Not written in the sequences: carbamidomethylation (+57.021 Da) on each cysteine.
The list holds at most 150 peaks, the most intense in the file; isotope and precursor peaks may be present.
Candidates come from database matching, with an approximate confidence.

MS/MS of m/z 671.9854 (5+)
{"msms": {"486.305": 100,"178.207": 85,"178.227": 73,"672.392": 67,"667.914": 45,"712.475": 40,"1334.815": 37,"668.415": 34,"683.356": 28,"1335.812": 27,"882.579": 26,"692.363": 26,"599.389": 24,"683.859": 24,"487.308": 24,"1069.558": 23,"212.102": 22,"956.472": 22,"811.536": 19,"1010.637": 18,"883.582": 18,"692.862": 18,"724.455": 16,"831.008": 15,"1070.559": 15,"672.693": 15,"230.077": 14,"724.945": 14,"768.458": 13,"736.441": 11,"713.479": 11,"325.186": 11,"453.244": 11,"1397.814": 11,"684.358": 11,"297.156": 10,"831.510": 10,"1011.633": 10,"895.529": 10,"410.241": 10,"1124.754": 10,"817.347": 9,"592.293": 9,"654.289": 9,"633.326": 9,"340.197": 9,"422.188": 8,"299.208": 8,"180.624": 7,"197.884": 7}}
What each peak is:
y_3 +PK[GG]K: 486.305
y_4 +L: 599.389
y_5 +L: 712.475
y_6 +V: 811.536
y_7 +A: 882.579
y_8 +Q: 1010.637
y_11 +PNI: 1334.815
y_11++: 667.914
y_12++ +L: 724.455
y_15++ +GGV: 831.008
b_2 +ND: 230.077
b_8: 956.472
b_9 +L: 1069.558
b_11++ +GG: 592.293
b_13++ +VT: 692.363
b_12-NH3++: 633.326
b_13-H2O++: 683.356
int(PN): 212.102
int(LPN): 325.186
int(PK[GG]): 340.197
int(PNIQ): 453.244
y_3 iso1: 487.308
y_11++ iso1: 668.415
b_13-H2O++ iso1: 683.859
b_13-H2O++ iso2: 684.358
b_13++ iso1: 692.862
y_5 iso1: 713.479
y_15++ iso1: 831.510
y_7 iso1: 883.582
y_8 iso1: 1011.633
b_9 iso1: 1070.559
y_11 iso1: 1335.812
Best hit: NDEELNKLLGGVTIAQGGVLPNIQAVLLPK[GG]K
Reliability: fairly confident, 95%
Runners-up: none
Chemical formula: C149H255N41O46 | Theoretical neutral mass: 3354.8875 Da | Matched intensity: 66% | Bonds covered: 14 of 30 | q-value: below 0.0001 | Order not fixed by the main ion series: N1-D2, E3-L8, V12-T13, I14-Q16, G17-V19, P21-I23, P29-K31

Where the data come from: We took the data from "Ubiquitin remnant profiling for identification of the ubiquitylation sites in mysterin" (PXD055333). The biological material was derived from Homo sapiens. Sample conditions: strain: HEK293T; material: cells; genotype: mysterin RZ finger mutant (H4509A) overexpression; extract: K-ε-GG ubiquitin remnant peptide enrichment. Proteolysis was carried out with trypsin. Setup: Orbitrap Fusion Lumos, HCD.